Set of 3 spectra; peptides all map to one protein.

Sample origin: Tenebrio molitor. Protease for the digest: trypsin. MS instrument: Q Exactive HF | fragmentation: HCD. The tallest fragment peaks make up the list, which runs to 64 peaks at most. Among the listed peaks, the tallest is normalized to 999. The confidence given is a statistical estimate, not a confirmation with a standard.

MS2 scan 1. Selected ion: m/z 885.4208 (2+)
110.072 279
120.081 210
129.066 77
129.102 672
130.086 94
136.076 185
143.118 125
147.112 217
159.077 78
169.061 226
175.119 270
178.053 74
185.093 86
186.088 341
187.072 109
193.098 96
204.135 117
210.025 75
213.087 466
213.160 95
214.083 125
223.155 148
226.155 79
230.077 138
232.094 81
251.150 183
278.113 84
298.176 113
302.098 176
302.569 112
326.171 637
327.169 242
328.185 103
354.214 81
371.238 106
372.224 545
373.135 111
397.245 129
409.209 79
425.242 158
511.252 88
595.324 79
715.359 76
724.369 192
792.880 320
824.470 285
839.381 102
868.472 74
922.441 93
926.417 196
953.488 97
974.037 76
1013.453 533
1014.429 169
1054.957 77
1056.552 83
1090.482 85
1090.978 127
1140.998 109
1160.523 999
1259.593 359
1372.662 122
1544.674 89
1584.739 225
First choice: GQPDLVFSSDEEYKR (very strong)
Fragment ions:
y1 175.119
y4 595.324
y5 724.369
y6 839.381
y7 926.417
y8 1013.453
y9 1160.523
y10 1259.593
y11 1372.662
y13 1584.739
y13++ 792.880
b2 186.088
b5 511.252
b2-NH3 169.061
internal-PDL 326.171
internal-DLV 328.185
internal-PDLV 425.242
F immonium 120.081
Y immonium 136.076

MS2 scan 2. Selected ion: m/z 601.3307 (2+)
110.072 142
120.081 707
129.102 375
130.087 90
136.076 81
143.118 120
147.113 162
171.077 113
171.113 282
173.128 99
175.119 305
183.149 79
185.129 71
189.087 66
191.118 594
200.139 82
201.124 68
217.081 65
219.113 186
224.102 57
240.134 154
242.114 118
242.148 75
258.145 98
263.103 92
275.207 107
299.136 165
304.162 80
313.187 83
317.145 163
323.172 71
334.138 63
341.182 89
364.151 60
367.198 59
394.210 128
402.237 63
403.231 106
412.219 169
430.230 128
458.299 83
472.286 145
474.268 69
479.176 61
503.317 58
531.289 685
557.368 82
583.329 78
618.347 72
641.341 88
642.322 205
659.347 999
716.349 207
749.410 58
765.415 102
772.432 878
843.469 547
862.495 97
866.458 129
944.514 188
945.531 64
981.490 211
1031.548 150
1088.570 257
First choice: LGSTAIQGAVER (very strong)
Fragment ions:
y1 175.119
y2 304.162
y3 403.231
y4 474.268
y5 531.289
y6 659.347
y7 772.432
y8 843.469
y9 944.514
y10 1031.548
y11 1088.570
b2 171.113
b3 258.145
b5 430.230
y6-H2O 641.341
y6-NH3 642.322
b3-H2O 240.134
b4-H2O 341.182
b5-H2O 412.219
a2 143.118
a5 402.237
internal-ST-H2O 171.077
internal-AI 185.129
internal-ST 189.087
internal-IQ 242.148
internal-AIQ 313.187
internal-GSTA 317.145
Apparently also in the isolation window: AFDTFDVEKK (2+), giving y1 147.113, b2 219.113, y2 275.207, b3 334.138, y4 503.317, y5 618.347, y6 765.415, y7 866.458, y8 981.490

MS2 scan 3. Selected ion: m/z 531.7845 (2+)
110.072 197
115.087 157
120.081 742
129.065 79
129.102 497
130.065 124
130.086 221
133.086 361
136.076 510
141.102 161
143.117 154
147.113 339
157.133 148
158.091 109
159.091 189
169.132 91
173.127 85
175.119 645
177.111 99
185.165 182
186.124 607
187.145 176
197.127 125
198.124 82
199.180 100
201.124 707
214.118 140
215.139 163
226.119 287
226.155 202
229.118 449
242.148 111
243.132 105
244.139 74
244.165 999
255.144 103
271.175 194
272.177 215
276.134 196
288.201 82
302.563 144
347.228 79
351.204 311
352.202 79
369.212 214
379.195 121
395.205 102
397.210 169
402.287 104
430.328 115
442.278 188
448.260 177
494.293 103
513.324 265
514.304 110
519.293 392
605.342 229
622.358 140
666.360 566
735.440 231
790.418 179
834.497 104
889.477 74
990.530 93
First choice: [Gln->pyro-Glu]-QATIFAGFPK (very strong)
Fragment ions:
y1 147.113
y2 244.165
y4 448.260
y5 519.293
y6 666.360
b4 397.210
y1-H2O 129.102
y1-NH3 130.086
y2-H2O 226.155
b4-H2O 379.195
a4 369.212
internal-FAG 276.134
F immonium 120.081

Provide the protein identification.
acetyl-CoA C-acetyltransferase (GEV33_013889, A0A8J6H6D4).

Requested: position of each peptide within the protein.
LGSTAIQGAVER (51-62), QATIFAGFPK (90-99), GQPDLVFSSDEEYKR (229-243).

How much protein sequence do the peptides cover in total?
Covered residues: 37/1481 (2%).